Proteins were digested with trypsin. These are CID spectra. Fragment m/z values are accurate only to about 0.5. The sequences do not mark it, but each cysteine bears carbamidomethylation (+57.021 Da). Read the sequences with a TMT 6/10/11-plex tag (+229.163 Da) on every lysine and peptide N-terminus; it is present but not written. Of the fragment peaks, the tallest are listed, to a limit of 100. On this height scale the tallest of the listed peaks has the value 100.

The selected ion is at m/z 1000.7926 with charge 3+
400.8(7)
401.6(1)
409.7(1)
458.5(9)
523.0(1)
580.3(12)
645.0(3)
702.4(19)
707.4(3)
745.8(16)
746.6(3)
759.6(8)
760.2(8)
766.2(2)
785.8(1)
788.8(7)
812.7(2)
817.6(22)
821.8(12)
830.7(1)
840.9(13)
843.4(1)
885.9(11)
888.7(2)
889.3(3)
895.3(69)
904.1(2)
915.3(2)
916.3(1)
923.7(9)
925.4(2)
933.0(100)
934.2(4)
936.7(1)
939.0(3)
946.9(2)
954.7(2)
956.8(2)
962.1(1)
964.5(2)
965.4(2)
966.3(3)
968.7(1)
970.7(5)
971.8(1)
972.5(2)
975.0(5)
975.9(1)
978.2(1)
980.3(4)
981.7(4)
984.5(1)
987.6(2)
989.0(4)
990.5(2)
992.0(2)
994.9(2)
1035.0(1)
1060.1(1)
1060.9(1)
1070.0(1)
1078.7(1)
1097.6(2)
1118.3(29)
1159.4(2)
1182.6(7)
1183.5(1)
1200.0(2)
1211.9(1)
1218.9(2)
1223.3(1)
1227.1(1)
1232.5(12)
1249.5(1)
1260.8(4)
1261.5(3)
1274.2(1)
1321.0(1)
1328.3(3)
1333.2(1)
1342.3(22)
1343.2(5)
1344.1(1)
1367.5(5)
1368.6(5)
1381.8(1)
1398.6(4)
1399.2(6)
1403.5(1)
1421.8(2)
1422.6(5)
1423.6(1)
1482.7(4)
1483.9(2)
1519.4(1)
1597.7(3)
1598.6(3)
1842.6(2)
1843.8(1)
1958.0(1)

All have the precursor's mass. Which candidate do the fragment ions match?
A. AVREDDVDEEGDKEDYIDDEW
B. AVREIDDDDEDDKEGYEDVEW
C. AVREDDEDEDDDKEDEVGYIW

Answer C: AVREDDEDEDDDKEDEVGYIW. Matched b and y ions stand at 7 for A, 4 for B and 23 for C.

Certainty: very strong, 99%
Peak identities:
b5++	400.8
b6++	458.5
b8++	580.3
b9++	645.0
b10++	702.4
b15+++	745.8
b11++	760.2
b12++	817.6
b17+++	821.8
b18+++	840.9
b19+++	895.3
b20+++	933.0
precursor-H2O+++	994.9
b15++	1118.3
b16++	1182.6
b17++	1232.5
b18++	1260.8
b19++	1342.3
b20++	1398.6
y10+	1482.7
y11+	1597.7
y11+ isotope	1598.6